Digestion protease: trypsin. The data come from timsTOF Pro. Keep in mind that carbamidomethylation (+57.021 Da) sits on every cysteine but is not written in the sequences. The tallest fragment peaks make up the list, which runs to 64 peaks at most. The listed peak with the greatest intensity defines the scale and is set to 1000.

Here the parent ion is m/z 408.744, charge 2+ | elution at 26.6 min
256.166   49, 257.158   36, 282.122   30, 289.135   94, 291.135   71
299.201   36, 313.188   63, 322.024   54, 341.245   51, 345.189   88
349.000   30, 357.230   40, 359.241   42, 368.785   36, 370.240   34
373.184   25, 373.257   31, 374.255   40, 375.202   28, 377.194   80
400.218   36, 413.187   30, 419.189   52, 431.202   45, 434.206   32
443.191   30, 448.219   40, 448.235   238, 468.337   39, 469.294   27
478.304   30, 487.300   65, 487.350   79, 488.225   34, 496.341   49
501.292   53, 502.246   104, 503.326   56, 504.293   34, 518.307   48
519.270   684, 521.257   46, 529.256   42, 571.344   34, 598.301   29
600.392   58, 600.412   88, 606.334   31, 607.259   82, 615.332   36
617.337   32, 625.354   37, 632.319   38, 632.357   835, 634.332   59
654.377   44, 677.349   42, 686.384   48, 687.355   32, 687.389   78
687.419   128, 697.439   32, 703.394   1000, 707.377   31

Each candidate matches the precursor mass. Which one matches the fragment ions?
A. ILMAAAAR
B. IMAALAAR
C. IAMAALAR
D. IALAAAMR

The answer is IALAAAMR, option D.

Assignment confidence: very strong
Peaks accounted for:
- 256.166: internal-ALA
- 289.135: y2-NH3
- 377.194: y3
- 448.235: y4
- 502.246: y5-NH3
- 519.270: y5
- 615.332: y6-NH3
- 632.357: y6
- 703.394: y7